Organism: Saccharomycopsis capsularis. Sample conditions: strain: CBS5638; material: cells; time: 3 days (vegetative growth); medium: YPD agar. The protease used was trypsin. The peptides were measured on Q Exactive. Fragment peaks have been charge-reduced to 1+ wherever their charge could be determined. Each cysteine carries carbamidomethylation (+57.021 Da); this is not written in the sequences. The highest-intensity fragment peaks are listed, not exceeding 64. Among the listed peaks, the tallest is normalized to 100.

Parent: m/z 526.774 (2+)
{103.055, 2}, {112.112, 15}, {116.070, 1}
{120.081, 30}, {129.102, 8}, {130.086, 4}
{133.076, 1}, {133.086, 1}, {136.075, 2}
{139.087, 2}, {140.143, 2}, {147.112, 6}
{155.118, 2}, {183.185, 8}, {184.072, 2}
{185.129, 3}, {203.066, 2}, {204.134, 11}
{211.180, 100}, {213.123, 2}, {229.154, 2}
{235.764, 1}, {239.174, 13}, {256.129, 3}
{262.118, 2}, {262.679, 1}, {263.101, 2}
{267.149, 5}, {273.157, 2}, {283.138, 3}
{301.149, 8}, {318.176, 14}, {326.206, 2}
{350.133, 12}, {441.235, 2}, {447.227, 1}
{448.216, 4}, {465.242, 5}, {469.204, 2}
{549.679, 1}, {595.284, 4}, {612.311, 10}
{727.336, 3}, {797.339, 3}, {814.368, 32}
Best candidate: (+26)-LVSDFFNGK (prob. 85%)
Modifications: an acetaldehyde adduct on the N-terminus | Calculated monoisotopic mass: 1051.5338 Da | Share of listed intensity explained: 86% | Protein match: Hsp70 family ATPase (DASC09_040160, A0AAV5QQ49) | Measured neutral mass: 1051.533 Da
Fragment annotation:
  147.112 y_1
  204.134 y_2
  318.176 y_3
  465.242 y_4
  612.311 y_5
  727.336 y_6
  814.368 y_7
  239.174 b_2
  326.206 b_3
  441.235 b_4
  129.102 y_1-H2O
  130.086 y_1-NH3
  301.149 y_3-NH3
  448.216 y_4-NH3
  595.284 y_5-NH3
  797.339 y_7-NH3
  112.112 a_1
  211.180 a_2
  203.066 internal SD
  262.118 internal FN
  263.101 internal DF
  350.133 internal SDF
  120.081 imm F